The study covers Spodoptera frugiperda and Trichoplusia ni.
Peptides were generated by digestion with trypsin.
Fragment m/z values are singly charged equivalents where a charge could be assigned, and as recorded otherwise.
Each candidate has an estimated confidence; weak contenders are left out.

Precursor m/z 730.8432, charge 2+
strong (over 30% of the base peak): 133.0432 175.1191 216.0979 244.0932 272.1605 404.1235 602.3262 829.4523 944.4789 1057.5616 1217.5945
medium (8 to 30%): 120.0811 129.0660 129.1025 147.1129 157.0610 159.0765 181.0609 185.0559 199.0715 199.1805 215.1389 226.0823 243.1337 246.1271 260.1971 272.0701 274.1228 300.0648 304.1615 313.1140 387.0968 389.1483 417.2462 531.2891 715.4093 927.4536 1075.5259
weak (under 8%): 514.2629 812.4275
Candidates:
1. NEC[Carbamidomethyl]LDNLANLER | very high
Formula: C58H97N19O23S | Matched intensity: 79% | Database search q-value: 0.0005 | Neutral mass: 1459.672 Da | Stretches of unproven order: N1-E2
Fragment annotation: 133.0432 (imm. C(cam)) | 175.1191 (y1) | 215.1389 (int. LE-CO) | 216.0979 (a2) | 226.0823 (b2-H2O) | 243.1337 (int. LE) | 244.0932 (b2) | 246.1271 (int. C[Carbamidomethyl]L-CO) | 274.1228 (int. C[Carbamidomethyl]L) | 304.1615 (y2) | 387.0968 (b3-NH3) | 389.1483 (int. C[Carbamidomethyl]LD) | 404.1235 (b3) | 417.2462 (y3) | 514.2629 (y4-NH3) | 531.2891 (y4) | 602.3262 (y5) | 715.4093 (y6) | 812.4275 (y7-NH3) | 829.4523 (y7) | 927.4536 (y8-NH3) | 944.4789 (y8) | 1057.5616 (y9) | 1217.5945 (y10)